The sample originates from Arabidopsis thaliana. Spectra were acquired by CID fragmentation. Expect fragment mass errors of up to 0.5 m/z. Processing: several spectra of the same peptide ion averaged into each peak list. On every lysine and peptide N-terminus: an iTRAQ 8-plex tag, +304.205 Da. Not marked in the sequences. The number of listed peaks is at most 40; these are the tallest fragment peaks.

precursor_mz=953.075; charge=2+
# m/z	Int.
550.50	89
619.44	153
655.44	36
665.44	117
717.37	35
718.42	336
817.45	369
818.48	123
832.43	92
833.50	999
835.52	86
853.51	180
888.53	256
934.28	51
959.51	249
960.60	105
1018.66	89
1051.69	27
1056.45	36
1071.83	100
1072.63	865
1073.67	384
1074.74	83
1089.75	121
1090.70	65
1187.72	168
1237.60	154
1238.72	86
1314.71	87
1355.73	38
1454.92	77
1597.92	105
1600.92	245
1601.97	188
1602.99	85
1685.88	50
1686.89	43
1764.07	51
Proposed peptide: ANEVVAALPWVK
How sure: 99%
Molecular formula: C75[13C]14H145N21[15N]2O22; Matched intensity: 66%; From protein: Fe-S cluster assembly factor HCF101, chloroplastic (HCF101, Q6STH5); Position in protein: 138-149; Protein's organism: Arabidopsis thaliana
Peak identities: 550.50: y2, 619.44: b3, 718.42: b4, 817.45: b5, 818.48: b5 M+1, 833.50: y4, 888.53: b6, 959.51: b7, 960.60: b7 M+1, 1072.63: b8, 1073.67: b8 M+1, 1187.72: y8, 1355.73: b10, 1454.92: b11